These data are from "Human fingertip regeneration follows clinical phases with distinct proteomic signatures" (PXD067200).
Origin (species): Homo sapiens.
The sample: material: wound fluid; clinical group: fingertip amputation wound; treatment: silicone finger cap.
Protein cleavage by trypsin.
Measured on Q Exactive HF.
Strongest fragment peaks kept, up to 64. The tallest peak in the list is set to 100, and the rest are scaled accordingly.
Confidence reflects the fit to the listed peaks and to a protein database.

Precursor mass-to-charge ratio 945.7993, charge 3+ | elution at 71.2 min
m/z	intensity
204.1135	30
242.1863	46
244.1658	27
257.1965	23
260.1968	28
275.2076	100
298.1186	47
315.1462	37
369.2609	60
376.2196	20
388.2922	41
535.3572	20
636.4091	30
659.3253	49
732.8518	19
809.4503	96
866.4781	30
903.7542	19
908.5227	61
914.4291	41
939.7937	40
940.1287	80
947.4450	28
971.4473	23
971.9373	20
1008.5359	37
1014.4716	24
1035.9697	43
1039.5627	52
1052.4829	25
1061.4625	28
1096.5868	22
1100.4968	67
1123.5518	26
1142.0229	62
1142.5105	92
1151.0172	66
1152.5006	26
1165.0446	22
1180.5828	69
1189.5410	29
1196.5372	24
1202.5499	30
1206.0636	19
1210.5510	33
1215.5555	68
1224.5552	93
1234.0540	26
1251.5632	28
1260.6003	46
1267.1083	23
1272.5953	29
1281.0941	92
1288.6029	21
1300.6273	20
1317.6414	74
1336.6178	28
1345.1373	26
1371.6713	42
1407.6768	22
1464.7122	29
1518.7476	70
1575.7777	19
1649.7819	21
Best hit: LVRPEVDVMC[Carbamidomethyl]TAFHD[Carbamidomethyl]NEETFLKK
Conf.: 45%
Other possibilities: LVRPEVDVMC[Carbamidomethyl]TAFH[Carbamidomethyl]DNEETFLKK (confidence 30%)
These differ only in where the modification sits.
Measured neutral mass: 2834.376 Da
Ions assigned for the leading candidate: 275.2076 [y2] | 809.4503 [b7] | 1224.5552 [b20²⁺] | 1281.0941 [b21²⁺] | 1142.5105 [b19-NH3²⁺] | 940.1287 [precursor-NH3³⁺] | 1317.6414 [y10] | 1518.7476 [b13] | 1180.5828 [y9] | 1215.5555 [b20-H2O²⁺] | 1100.4968 [b18²⁺] | 1151.0172 [b19²⁺] | 1142.0229 [b19-H2O²⁺] | 908.5227 [b8] | 369.2609 [b3] | 1039.5627 [b9] | 659.3253 [y10²⁺] | 242.1863 [internal LK] | 1035.9697 [b17²⁺] | 1371.6713 [b12] | 914.4291 [b15²⁺] | 388.2922 [y3] | 939.7937 [precursor-H2O³⁺] | 1008.5359 [y8] | 636.4091 [y5] | 1272.5953 [b21-NH3²⁺] | 1464.7122 [y11] | 1336.6178 [b22-NH3²⁺] | 1234.0540 [y20²⁺] | 1345.1373 [b22²⁺] | 971.4473 [b16²⁺] | 257.1965 [y2-H2O] | 535.3572 [y4] | 1300.6273 [b11] | 732.8518 [y11²⁺]